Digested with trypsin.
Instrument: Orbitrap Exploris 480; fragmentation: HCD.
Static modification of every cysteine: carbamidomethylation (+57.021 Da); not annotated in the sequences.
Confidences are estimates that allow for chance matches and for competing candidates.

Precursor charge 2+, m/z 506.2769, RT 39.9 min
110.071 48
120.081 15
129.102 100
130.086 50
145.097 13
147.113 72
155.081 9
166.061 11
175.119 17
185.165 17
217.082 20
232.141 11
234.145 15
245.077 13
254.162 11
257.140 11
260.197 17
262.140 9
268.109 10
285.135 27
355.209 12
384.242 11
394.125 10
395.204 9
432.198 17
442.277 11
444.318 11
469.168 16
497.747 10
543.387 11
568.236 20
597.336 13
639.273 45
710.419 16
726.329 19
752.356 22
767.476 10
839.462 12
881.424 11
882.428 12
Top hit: DESHVAILK - secure, 99%
Formula: C44H74N12O15; Calculated monoisotopic mass: 1010.5397 Da; Precursor mass error: -0.4 ppm; Intensity explained: 60%; Peptide ends: one end was not made by the enzyme
Assignments:
y1-H2O: 129.10
y1: 147.11
y1-NH3: 130.09
H immonium: 110.07
b6: 639.27
b7: 752.36
b5: 568.24
a2: 217.08
y2: 260.20
b4: 469.17
b2: 245.08
y7++: 384.24
y4: 444.32
y5: 543.39
y7: 767.48
internal SHVA: 395.20